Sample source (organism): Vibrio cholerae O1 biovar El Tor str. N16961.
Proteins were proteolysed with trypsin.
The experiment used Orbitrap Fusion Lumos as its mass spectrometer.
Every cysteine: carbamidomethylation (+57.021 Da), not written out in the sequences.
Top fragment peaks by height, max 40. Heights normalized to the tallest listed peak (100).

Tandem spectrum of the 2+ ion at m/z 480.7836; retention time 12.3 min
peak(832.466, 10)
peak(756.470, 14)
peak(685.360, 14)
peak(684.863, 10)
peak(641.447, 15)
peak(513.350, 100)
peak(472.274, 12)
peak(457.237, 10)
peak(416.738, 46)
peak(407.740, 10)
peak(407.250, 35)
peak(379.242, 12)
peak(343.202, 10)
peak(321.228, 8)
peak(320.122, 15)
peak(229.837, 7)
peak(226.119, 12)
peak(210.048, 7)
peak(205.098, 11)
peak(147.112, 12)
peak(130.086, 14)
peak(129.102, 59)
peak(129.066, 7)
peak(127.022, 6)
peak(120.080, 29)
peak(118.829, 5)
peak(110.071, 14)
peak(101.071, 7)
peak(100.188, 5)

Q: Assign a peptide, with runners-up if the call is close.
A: FGDKPLRK [0.99]

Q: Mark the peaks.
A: 120.080 = immonium F; 129.102 = y1-H2O; 130.086 = y1-NH3; 147.112 = y1; 205.098 = b2; 320.122 = b3; 321.228 = y5(2+); 407.250 = y7(2+); 472.274 = parent-NH3(2+); 513.350 = y4; 641.447 = y5; 756.470 = y6

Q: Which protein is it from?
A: Cell division protein ZipA (zipA, Q9KTD2), residues 35 to 42.

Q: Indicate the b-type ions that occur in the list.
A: b2 and b3.

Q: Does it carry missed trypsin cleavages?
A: Missed sites: 1, after R7.